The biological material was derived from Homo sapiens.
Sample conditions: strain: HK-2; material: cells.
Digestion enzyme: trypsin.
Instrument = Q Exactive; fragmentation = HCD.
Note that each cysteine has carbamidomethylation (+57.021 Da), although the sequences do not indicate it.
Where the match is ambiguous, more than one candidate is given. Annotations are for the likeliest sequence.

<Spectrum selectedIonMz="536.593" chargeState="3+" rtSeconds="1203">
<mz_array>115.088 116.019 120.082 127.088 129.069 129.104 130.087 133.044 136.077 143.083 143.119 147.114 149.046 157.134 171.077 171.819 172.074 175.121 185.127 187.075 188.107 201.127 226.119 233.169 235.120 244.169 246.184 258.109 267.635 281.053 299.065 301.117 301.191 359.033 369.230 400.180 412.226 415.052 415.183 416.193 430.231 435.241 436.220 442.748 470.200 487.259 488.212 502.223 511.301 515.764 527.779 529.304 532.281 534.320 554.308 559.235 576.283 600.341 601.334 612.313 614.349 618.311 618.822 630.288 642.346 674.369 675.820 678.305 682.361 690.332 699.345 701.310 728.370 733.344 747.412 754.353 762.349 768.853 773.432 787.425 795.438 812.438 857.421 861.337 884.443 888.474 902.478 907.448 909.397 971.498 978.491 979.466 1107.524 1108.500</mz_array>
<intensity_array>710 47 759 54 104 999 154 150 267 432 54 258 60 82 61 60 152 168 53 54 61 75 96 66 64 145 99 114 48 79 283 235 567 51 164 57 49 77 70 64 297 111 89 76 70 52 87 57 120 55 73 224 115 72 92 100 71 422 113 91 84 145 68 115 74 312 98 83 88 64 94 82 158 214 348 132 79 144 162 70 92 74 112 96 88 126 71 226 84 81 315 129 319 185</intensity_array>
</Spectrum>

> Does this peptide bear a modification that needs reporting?
No, there is none to report.

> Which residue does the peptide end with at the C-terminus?
Lysine, written K.

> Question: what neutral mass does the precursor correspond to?
The calculation (m/z − 1.00728) × 3 returns 1606.757 Da.

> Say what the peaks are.
  147.114 y1
  244.169 y2
  301.191 y3
  430.231 y4
  529.304 y5
  600.341 y6
  747.412 y7
  907.448 y8
  978.491 y9
  1107.524 y10
  618.311 y11++
  675.820 y12++
  733.344 y13++
  768.853 y14++
  143.083 b2
  258.109 b3
  630.288 b6
  701.310 b7
  861.337 b8
  129.104 y1-H2O
  130.087 y1-NH3
  412.226 y4-H2O
  511.301 y5-H2O
  115.088 a2
  120.082 imm F
  133.044 imm C(cam)

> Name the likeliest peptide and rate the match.
#1 AADDKEACFAVEGPK	0.99

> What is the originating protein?
Albumin (ALB, P02769, Bos taurus), residues 583 to 597.